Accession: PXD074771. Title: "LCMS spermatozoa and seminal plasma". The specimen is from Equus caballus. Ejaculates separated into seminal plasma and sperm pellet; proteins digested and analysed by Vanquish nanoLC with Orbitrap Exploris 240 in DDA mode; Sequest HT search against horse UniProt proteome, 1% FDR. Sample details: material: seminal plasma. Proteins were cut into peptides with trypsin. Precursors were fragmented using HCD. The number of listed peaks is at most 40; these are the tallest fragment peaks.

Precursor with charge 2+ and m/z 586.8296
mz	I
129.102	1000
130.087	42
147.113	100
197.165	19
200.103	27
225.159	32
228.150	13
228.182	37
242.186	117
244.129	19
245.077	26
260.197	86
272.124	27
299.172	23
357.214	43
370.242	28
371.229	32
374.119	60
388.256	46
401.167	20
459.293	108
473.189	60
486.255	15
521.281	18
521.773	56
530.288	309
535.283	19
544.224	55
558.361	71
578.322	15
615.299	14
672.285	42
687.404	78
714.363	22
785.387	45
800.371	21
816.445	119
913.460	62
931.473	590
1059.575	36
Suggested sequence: LKDEEVAQLK (0.99)
PTMs: none
Elemental formula: C51H89N13O18
Theoretical neutral mass: 1171.6449 Da
Bonds covered: 9 of 9
Protein match: L-lactate dehydrogenase (LDHB, A0A3Q2LJK9)
Protein's organism: Equus caballus
Explained peaks: 129.10 [y1-H2O], 130.09 [y1-NH3], 147.11 [y1], 200.10 [AQ internal], 225.16 [b2-NH3], 242.19 [b2], 244.13 [KD internal], 245.08 [DE internal], 260.20 [y2], 299.17 [VAQ internal], 357.21 [b3], 370.24 [y3-H2O], 371.23 [y3-NH3], 374.12 [DEE internal], 388.26 [y3], 459.29 [y4], 473.19 [DEEV internal], 486.26 [b4], 521.28 [y9-H2O 2+], 521.77 [y9-NH3 2+], 530.29 [y9 2+], 558.36 [y5], 578.32 [precursor-NH3 2+], 615.30 [b5], 687.40 [y6], 714.36 [b6], 816.45 [y7], 913.46 [b8], 931.47 [y8], 1059.58 [y9]